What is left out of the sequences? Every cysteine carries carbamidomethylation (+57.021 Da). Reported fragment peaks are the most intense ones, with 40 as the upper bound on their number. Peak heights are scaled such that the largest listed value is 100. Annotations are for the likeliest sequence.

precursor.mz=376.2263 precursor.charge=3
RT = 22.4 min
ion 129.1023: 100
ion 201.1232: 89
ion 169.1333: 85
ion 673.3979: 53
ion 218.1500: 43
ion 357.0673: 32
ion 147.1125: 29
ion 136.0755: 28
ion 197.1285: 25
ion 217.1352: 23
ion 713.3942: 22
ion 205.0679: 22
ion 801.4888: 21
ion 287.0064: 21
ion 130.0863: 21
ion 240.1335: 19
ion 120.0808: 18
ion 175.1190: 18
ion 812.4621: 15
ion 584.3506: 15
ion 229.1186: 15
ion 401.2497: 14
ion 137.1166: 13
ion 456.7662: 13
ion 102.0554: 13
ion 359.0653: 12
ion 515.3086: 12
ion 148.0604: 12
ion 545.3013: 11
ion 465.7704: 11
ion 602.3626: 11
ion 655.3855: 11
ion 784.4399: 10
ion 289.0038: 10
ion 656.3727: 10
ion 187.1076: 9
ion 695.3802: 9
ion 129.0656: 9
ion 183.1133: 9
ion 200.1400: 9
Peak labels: [(147.11, "y1 +K"), (218.15, "y2 +A"), (602.36, "y5 +LRD"), (673.40, "y6 +A"), (801.49, "y7 +K"), (401.25, "y7²⁺"), (465.77, "y8²⁺ +E"), (515.31, "y9²⁺ +V"), (197.13, "b2 +PV"), (129.10, "y1-H2O"), (130.09, "y1-NH3"), (200.14, "y2-H2O"), (201.12, "y2-NH3"), (584.35, "y5-H2O"), (655.39, "y6-H2O"), (656.37, "y6-NH3"), (456.77, "y8-H2O²⁺"), (169.13, "a2"), (229.12, "internal VE"), (102.06, "imm. E")]
Call: PVEKALRDAK
Confidence in the match: 0.99
PTMs: none; Calculated monoisotopic mass: 1125.6506 Da; Measured neutral mass: 1125.657 Da; Order not fixed by the main ion series: L6-D8

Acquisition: Sample species: Homo sapiens. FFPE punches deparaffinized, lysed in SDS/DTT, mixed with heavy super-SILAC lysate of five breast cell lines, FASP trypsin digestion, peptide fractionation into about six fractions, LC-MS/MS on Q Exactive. Experimental condition: material: breast tumour tissue (FFPE) spiked with super-SILAC mix. Tandem mass spectra were obtained by HCD.